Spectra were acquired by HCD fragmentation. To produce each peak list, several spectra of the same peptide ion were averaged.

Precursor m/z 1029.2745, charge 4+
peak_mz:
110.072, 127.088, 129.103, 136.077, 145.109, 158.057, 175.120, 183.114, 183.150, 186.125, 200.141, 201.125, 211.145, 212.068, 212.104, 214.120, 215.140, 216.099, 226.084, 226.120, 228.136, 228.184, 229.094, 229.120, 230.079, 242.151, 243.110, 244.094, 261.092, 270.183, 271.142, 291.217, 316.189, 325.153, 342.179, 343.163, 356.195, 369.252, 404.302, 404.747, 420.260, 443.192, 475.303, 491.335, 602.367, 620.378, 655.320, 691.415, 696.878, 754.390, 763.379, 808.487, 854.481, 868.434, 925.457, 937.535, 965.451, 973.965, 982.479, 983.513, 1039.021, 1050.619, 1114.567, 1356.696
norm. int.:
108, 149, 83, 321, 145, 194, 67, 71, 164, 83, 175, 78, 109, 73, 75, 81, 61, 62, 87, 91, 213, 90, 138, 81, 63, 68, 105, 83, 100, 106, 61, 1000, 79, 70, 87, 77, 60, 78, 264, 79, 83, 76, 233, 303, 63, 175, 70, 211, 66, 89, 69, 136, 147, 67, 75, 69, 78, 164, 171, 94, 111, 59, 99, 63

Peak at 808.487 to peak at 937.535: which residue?
Here the gap is 129.048, a match for glutamate (E) with its residue mass of 129.043.

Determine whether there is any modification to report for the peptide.
Yes, the peptide bears an iTRAQ 4-plex tag on the N-terminus, an iTRAQ 4-plex tag on K3 and an iTRAQ 4-plex tag on K31.

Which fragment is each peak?
imm(Y) = 136.08, cleaved tag = 145.11, int(SI-H2O) = 183.11, int(NV-CO) = 186.13, int(LN-CO) = 200.14, int(SI) = 201.13, int(NV) = 214.12, int(LN) = 228.14, int(NN) = 229.09, int(VE) = 229.12, int(ND) = 230.08, int(IQ) = 242.15, int(QN) = 243.11, int(ME) = 261.09, y(1) = 291.22, int(NVE-H2O) = 325.15, int(LNN) = 342.18, int(NVE) = 343.16, int(NIQ) = 356.20, y(2) = 404.30, b(4)(2+) = 404.75, y(3) = 491.34, y(4)-H2O = 602.37, y(4) = 620.38, y(5) = 691.42, b(9)(2+) = 696.88, b(10)(2+) = 754.39, b(4) = 808.49, y(6) = 854.48, b(12)(2+) = 868.43, b(13)(2+) = 925.46, b(5) = 937.54, b(14)-NH3(2+) = 973.97, b(14)(2+) = 982.48, b(15)(2+) = 1039.02, b(6) = 1050.62, y(8) = 1114.57, y(10) = 1356.70

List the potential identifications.
(+144.10)-YIK(+144.10)DELNNNDNNNNLLNIQNVEIMEYAESIK(+144.10)
Match probability: 0.99

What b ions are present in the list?
b4, b5, b6, b9, b10, b12, b13, b14 and b15.

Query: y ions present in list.
y1, y2, y3, y4, y5, y6, y8 and y10.

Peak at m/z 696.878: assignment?
The ion observed at m/z 696.878 is b(9)(2+). It represents the first 9 residues (YIKDELNNN), charge 2+.